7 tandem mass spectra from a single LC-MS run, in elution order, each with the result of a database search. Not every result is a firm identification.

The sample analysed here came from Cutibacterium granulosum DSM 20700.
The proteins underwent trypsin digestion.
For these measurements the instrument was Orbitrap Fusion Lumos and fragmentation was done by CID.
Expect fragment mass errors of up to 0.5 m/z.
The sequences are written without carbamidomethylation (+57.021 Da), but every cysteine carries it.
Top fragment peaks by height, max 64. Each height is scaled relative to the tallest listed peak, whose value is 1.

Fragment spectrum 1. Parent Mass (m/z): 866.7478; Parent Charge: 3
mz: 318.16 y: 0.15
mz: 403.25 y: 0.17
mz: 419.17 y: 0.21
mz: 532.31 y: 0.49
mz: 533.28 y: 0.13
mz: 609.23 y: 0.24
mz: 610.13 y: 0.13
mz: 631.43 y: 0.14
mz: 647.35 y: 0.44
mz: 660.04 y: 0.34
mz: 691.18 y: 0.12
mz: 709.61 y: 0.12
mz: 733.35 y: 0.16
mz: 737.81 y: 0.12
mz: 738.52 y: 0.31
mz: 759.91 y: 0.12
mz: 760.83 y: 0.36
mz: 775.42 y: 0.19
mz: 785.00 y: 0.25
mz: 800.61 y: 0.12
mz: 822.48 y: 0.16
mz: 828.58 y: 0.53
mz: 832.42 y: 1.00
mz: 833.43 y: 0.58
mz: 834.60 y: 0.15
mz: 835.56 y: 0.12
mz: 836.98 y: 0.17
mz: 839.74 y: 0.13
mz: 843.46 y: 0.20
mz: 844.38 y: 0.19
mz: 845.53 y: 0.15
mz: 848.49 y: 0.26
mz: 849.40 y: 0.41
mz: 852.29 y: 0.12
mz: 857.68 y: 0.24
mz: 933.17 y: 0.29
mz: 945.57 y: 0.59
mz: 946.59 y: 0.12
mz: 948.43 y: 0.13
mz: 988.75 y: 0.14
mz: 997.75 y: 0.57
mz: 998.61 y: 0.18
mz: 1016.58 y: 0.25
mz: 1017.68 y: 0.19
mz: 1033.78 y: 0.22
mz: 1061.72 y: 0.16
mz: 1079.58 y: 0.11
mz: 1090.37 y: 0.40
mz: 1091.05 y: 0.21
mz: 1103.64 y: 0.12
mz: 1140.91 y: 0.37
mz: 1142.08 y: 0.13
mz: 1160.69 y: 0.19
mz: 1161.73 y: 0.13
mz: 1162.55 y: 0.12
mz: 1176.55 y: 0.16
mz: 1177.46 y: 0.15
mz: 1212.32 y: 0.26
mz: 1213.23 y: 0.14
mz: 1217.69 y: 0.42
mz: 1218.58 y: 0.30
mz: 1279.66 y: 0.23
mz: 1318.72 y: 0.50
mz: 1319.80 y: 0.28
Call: DMATGKEQSMTVTGGSALGKDEIDR with an M+1 precursor
ID confidence: 0.99
Alternatives: none found
Identified fragments:
* 318.16 = b3
* 403.25 = y3
* 419.17 = b4
* 532.31 = y4
* 533.28 = y4 13C
* 609.23 = y12++
* 631.43 = b12-H2O++
* 647.35 = y5
* 660.04 = y13++
* 691.18 = b13++
* 709.61 = y14++
* 733.35 = b7
* 759.91 = y15++
* 760.83 = y22+++
* 775.42 = y6
* 832.42 = y7
* 833.43 = y7 13C
* 843.46 = b8-H2O
* 933.17 = y18++
* 945.57 = y8
* 946.59 = y8 13C
* 948.43 = b9
* 997.75 = y19++
* 1016.58 = y9
* 1017.68 = y9 13C
* 1033.78 = b21++
* 1061.72 = y20++
* 1079.58 = b10
* 1090.37 = y21++
* 1103.64 = y10
* 1140.91 = y22++
* 1160.69 = y11
* 1161.73 = y11 13C
* 1212.32 = b24++
* 1217.69 = y12
* 1218.58 = y12 13C
* 1279.66 = b12
* 1318.72 = y13
* 1319.80 = y13 13C

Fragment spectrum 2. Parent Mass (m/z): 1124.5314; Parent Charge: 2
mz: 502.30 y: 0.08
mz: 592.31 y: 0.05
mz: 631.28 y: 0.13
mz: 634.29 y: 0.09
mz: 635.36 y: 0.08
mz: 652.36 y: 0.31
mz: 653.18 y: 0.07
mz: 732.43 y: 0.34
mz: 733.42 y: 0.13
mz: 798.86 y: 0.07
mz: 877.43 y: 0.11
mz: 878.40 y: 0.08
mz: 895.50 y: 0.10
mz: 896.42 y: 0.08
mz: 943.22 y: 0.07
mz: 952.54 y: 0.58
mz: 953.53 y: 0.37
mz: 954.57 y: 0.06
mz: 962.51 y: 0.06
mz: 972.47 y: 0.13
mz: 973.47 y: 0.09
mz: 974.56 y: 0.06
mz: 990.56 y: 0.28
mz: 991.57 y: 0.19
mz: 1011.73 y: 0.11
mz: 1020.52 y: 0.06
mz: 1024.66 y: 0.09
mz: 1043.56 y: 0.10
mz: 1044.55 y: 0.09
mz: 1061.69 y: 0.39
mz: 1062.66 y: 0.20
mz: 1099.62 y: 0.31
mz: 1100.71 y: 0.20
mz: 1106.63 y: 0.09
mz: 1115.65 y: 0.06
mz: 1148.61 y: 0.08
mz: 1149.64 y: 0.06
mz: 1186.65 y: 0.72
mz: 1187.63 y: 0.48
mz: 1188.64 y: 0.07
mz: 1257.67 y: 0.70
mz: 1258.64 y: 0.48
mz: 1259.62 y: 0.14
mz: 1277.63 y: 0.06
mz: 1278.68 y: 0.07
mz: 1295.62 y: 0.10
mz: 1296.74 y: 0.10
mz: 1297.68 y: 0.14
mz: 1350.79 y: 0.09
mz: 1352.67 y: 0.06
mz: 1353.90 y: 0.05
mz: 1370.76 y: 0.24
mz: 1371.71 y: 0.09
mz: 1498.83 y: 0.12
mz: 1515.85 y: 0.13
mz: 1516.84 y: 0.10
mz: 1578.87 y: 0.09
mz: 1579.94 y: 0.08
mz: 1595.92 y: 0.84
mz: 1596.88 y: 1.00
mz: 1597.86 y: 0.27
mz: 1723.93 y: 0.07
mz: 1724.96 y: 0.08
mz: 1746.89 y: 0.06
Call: VTYCQPQIASFGYTEQQAR with an M+1 precursor
ID confidence: 0.99
Alternatives: none found
Identified fragments:
* 502.30 = y4
* 631.28 = y5
* 634.29 = b5-H2O
* 652.36 = b5
* 653.18 = b5 13C
* 732.43 = y6
* 733.42 = y6 13C
* 877.43 = b7
* 895.50 = y7
* 952.54 = y8
* 953.53 = y8 13C
* 962.51 = a8
* 972.47 = b8-H2O
* 990.56 = b8
* 991.57 = b8 13C
* 1043.56 = b9-H2O
* 1061.69 = b9
* 1062.66 = b9 13C
* 1099.62 = y9
* 1100.71 = y9 13C
* 1148.61 = b10
* 1149.64 = b10 13C
* 1186.65 = y10
* 1187.63 = y10 13C
* 1257.67 = y11
* 1258.64 = y11 13C
* 1277.63 = b11-H2O
* 1278.68 = b11-NH3
* 1295.62 = b11
* 1296.74 = b11 13C
* 1352.67 = b12
* 1370.76 = y12
* 1371.71 = y12 13C
* 1498.83 = y13
* 1515.85 = b13
* 1516.84 = b13 13C
* 1578.87 = y14-NH3
* 1579.94 = y14-NH3 13C
* 1595.92 = y14
* 1596.88 = y14 13C
* 1723.93 = y15
* 1724.96 = y15 13C

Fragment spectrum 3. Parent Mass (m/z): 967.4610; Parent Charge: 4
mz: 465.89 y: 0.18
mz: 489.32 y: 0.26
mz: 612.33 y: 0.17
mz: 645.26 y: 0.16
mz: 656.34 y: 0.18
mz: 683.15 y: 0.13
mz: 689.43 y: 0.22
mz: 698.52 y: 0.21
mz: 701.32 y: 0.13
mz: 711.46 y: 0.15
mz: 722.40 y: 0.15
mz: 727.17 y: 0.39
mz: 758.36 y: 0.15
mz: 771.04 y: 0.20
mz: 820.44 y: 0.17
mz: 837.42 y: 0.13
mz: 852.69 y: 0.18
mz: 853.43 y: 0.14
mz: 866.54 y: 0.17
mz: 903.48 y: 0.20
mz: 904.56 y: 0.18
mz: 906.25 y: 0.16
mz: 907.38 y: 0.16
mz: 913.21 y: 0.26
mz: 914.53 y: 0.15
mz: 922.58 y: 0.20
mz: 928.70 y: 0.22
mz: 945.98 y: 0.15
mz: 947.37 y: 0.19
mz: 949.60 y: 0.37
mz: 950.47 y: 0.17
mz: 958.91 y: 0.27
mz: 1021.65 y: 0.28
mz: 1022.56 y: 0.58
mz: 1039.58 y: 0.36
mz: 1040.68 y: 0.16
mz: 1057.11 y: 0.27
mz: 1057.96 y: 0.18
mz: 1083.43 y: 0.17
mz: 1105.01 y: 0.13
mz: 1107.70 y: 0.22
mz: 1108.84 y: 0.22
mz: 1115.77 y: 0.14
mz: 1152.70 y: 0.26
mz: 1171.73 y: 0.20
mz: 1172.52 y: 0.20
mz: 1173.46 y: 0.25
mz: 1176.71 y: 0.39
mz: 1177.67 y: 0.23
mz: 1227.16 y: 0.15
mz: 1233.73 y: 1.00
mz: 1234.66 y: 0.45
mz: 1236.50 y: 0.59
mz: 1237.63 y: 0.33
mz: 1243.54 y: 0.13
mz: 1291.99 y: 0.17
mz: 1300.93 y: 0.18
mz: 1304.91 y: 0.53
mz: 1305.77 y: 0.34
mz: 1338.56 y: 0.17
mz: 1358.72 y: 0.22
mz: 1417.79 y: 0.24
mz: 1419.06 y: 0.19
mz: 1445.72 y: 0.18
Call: VGRPGAIDASDLNEGAETAGMTLTSTHNLDSDWQAHK with an M+1 precursor
ID confidence: 0.80
Alternatives: VGRPGAIDASDLN[Deamidated]EGAETAGMTLTSTHNLDSDWQAHK 0.05
The 1 Da shift has two readings: isotope or deamidation.
Identified fragments for the first candidate:
* 698.52 = b14++
* 727.17 = b15++
* 820.44 = b9-NH3 or y14++
* 837.42 = b9
* 853.43 = y7-H2O
* 913.21 = b19++
* 1021.65 = y18++ or b11-H2O
* 1039.58 = b11
* 1040.68 = b11 13C
* 1057.11 = y19++
* 1107.70 = y20++
* 1152.70 = b12
* 1236.50 = y23++
* 1300.93 = y24++

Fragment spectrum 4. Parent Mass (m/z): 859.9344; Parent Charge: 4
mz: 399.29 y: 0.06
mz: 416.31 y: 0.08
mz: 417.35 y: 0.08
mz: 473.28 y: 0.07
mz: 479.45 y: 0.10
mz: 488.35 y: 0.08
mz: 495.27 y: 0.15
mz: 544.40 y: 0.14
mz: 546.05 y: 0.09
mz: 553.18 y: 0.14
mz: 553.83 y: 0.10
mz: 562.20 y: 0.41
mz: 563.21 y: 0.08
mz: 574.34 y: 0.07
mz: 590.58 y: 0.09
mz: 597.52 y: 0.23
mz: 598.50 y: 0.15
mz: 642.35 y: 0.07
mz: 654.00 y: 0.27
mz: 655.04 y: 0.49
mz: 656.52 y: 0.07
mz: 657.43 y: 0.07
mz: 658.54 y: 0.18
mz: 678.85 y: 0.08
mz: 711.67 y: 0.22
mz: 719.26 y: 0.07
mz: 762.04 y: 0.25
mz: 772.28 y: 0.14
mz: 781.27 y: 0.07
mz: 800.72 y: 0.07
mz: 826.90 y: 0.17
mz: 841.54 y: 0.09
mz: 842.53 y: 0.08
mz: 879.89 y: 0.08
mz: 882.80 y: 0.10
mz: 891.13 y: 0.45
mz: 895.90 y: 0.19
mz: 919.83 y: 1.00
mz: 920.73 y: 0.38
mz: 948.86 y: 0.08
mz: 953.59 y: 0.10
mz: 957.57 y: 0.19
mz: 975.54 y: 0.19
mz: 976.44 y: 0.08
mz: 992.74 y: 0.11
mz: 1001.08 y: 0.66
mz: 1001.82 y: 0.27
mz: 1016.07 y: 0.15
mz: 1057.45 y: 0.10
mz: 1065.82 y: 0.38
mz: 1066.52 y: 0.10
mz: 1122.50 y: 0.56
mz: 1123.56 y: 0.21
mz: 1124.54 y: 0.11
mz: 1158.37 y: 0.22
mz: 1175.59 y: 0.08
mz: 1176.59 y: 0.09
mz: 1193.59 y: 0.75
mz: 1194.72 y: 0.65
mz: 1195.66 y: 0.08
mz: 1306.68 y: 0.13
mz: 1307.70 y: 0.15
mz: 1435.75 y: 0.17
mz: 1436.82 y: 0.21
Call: LPGQVYSETFALEYGEETLTVHQDAIKPGSR with an M+1 precursor
ID confidence: 0.98
Alternatives: none found
Identified fragments:
* 399.29 = y4-NH3
* 416.31 = y4
* 495.27 = b5
* 544.40 = y5
* 597.52 = b11++
* 654.00 = b12++
* 655.04 = y12++
* 657.43 = y6
* 658.54 = b6
* 711.67 = y13++
* 762.04 = y14++
* 772.28 = y21+++
* 826.90 = y15++
* 891.13 = y16++
* 919.83 = y17++
* 953.59 = y9-H2O
* 957.57 = b17++ or b9-H2O
* 975.54 = b9
* 976.44 = b9 13C
* 1001.08 = y18++
* 1065.82 = y19++
* 1122.50 = b10 or y20++
* 1175.59 = b11-H2O
* 1176.59 = b11-NH3
* 1193.59 = b11
* 1194.72 = b11 13C
* 1306.68 = b12
* 1435.75 = b13

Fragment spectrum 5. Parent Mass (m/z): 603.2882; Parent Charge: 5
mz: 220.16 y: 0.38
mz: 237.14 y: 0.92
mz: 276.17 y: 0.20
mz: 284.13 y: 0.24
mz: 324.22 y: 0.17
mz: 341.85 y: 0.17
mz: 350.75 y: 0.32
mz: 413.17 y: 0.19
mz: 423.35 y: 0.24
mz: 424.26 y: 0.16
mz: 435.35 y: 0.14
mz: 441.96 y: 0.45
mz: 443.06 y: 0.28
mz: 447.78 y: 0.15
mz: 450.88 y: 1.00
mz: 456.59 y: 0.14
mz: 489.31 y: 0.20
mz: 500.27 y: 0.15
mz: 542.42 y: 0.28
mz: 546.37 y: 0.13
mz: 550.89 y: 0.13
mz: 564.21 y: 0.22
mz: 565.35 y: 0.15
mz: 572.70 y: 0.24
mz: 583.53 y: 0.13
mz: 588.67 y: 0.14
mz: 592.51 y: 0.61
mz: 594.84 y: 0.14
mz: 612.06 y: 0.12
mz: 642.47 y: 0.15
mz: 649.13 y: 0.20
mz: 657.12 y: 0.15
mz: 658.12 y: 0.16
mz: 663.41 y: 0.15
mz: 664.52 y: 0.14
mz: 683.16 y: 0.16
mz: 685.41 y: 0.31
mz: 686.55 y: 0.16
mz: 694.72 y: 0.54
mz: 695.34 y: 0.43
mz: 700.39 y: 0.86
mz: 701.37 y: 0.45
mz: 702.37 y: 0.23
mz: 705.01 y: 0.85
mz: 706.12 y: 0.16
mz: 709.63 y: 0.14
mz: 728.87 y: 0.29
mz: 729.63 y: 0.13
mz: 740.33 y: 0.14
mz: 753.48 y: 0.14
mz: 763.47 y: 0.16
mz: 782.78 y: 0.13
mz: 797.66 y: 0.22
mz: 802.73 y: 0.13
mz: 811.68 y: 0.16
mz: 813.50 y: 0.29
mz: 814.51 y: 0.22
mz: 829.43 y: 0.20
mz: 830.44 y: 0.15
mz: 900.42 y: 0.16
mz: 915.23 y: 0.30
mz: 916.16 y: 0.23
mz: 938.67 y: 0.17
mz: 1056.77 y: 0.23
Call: VHWFDKVEMFVHCLPADAETWHEK with an M+1 precursor
ID confidence: 0.99
Alternatives: none found
Identified fragments:
* 237.14 = b2
* 276.17 = y2
* 350.75 = y5++
* 413.17 = y3
* 423.35 = b3
* 450.88 = y7++
* 542.42 = a4
* 592.51 = y10++
* 649.13 = y11++
* 685.41 = b5
* 686.55 = b5 13C
* 700.39 = y5
* 701.37 = y5 13C
* 705.01 = b17+++
* 728.87 = y12++
* 797.66 = y13++
* 813.50 = b6
* 829.43 = y6
* 900.42 = y7
* 915.23 = b14++
* 1056.77 = b17++

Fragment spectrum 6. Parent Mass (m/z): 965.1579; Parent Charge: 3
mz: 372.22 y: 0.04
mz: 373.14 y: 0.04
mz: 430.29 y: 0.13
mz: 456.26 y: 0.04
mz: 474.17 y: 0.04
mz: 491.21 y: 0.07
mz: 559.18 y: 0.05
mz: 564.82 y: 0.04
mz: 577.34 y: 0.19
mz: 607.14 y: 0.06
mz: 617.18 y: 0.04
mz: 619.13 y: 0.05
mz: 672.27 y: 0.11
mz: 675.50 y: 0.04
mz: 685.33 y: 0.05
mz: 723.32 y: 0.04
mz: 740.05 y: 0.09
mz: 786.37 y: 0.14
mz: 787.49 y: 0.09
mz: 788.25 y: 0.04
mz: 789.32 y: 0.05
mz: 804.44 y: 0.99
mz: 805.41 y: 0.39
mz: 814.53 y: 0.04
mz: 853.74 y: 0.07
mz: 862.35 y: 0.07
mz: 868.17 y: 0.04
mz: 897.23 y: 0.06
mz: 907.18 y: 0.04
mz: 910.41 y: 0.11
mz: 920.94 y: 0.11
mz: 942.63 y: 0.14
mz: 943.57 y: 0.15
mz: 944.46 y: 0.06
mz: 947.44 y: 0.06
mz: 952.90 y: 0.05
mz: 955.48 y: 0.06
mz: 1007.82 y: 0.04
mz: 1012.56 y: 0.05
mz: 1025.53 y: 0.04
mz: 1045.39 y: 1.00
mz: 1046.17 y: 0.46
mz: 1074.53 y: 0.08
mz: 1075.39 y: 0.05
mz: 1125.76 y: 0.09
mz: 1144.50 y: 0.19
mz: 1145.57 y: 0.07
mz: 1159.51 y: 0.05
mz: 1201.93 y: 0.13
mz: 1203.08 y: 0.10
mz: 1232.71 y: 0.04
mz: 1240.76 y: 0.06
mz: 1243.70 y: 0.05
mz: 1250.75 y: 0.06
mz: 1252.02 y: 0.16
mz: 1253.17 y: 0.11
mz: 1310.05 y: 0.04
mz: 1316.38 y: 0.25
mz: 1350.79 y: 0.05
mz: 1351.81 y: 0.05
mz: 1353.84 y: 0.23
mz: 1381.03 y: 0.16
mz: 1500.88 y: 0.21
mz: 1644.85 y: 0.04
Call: MIDLTQ[Deamidated]IQHAVVQVELNRPTDTQEN
ID confidence: 0.30
Alternatives: MIDLTQIQHAVVQVELNRPTDTQEN with an M+1 precursor 0.20; MIDLTQIQ[Deamidated]HAVVQVELNRPTDTQEN 0.20; MIDLTQIQHAVVQ[Deamidated]VELNRPTDTQEN 0.15
The 1 Da shift has two readings: isotope or deamidation.
Identified fragments for the first candidate:
* 372.22 = y3-H2O
* 373.14 = y3-NH3
* 474.17 = y4-NH3
* 491.21 = y4
* 685.33 = b6-H2O
* 740.05 = b13++
* 786.37 = y7-H2O
* 804.44 = y7
* 805.41 = y7 13C
* 907.18 = y16++
* 910.41 = b16++
* 942.63 = y8-H2O
* 943.57 = y8-NH3
* 1045.39 = b18++
* 1074.53 = y9
* 1075.39 = y9 13C
* 1144.50 = b20++
* 1201.93 = b21++ or y21-H2O++
* 1243.70 = b22-H2O++
* 1316.38 = y23-H2O++ or y11
* 1350.79 = b12
* 1351.81 = b12 13C

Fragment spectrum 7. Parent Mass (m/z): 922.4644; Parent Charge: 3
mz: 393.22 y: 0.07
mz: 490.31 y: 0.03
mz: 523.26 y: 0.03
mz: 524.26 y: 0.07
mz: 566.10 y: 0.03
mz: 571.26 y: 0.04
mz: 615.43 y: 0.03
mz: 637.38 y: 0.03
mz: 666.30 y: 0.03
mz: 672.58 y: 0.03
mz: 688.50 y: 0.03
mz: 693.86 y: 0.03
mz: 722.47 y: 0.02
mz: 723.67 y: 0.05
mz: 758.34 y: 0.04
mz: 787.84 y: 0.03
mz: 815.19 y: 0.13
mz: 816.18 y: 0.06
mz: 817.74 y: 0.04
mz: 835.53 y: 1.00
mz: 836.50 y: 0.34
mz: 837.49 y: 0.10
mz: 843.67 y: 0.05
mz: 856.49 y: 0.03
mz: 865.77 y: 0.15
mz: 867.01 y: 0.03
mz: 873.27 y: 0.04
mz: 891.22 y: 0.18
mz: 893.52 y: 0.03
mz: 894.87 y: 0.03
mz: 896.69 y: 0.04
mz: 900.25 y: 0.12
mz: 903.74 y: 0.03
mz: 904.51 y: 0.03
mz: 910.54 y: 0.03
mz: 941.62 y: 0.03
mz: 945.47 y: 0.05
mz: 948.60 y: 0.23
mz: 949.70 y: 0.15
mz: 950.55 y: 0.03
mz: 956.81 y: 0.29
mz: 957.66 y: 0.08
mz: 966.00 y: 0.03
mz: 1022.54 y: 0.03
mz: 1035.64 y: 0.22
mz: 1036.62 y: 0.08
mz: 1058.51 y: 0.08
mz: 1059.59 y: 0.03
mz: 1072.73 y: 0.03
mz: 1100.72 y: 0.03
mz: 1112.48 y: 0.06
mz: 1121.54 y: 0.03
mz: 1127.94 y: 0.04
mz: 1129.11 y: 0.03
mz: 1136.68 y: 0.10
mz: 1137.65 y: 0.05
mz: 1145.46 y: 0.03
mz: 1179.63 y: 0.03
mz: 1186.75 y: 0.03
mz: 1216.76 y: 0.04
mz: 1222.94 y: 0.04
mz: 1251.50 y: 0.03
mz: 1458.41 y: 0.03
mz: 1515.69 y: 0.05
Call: VDTEDQQELSAGLEITSIPTLMAFR with an M+1 precursor
ID confidence: 0.99
Alternatives: none found
Identified fragments:
* 393.22 = y3
* 524.26 = y4
* 637.38 = y5
* 693.86 = b13++
* 815.19 = b15++
* 835.53 = y7
* 836.50 = y7 13C
* 856.49 = b16-H2O++
* 865.77 = b16++
* 900.25 = b17-H2O++
* 910.54 = y17++
* 945.47 = b8
* 948.60 = y8
* 949.70 = y8 13C
* 956.81 = b18-H2O++
* 1035.64 = y9
* 1036.62 = y9 13C
* 1058.51 = b9
* 1059.59 = b9 13C
* 1136.68 = y10
* 1137.65 = y10 13C
* 1145.46 = b10
* 1186.75 = b22++
* 1515.69 = b14